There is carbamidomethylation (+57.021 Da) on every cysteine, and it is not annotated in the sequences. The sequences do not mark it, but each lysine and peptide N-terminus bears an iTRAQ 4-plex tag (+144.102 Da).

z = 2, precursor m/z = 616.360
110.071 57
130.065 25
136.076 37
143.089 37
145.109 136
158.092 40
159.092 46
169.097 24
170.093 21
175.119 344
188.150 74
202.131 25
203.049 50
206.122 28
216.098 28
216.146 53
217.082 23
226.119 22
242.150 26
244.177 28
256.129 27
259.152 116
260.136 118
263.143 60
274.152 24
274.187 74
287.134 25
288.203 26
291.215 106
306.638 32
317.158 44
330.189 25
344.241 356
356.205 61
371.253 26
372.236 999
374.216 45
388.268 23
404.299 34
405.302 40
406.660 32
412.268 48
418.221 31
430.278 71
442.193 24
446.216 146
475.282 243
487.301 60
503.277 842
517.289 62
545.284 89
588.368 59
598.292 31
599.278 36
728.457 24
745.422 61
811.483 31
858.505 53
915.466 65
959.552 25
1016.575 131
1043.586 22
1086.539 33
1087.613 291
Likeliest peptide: AGTLQLTVER
How sure: 0.99
Modifications: only the fixed ones
Calculated monoisotopic mass: 1230.7054 Da
Explained intensity: 19%
Bonds covered: 5 of 9
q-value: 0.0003
Source protein: Rootletin (Crocc, Q8CJ40)
Species: Mus musculus
Observed mass: 1230.705 Da
Residues the ladder does not order: Q5-E9
Fragment matches:
145.109  intact tag
158.092  y1-NH3
175.119  y1
188.150  a1
216.146  b1
287.134  y2-NH3
356.205  b3-H2O
374.216  b3
487.301  b4
745.422  y6
811.483  b7-H2O
858.505  y7
959.552  y8
1016.575  y9

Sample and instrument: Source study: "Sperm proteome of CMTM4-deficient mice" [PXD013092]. The specimen is from Mus musculus. Conditions of this sample: material: sperm; itraq mix: Cmtm4 knockout and wild type. Enzyme used for proteolysis: trypsin. Tandem mass spectra were obtained on Q Exactive.